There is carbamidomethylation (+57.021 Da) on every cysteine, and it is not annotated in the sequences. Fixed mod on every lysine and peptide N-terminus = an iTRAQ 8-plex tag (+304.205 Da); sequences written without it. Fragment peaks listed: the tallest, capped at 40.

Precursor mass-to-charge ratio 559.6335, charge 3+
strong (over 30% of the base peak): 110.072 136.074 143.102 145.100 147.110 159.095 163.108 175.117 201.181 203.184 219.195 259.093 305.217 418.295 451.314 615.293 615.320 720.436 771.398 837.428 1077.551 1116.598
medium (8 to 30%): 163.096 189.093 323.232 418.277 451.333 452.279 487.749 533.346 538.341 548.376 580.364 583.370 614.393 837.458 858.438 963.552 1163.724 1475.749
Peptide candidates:
* LSTNVSGVPLDDR (prob. 99%)
Elemental formula: C64[13C]7H121N20[15N]O25; Precursor mass error: -15.5 ppm; Explained intensity: 20%; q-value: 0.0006
Identified fragments: 175.117 y1 | 305.217 intact tag | 418.295 b1 | 615.320 y5 | 720.436 b4 | 771.398 y7 | 858.438 y8 | 963.552 b7

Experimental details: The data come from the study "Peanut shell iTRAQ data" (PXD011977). Origin (species): Arachis hypogaea. Sample conditions: run type: fraction series; material: shell; extract: high-pH reversed-phase peptide fraction; itraq channels: mixed treatment conditions. Cleavage enzyme: trypsin. Acquisition was done on TripleTOF 5600.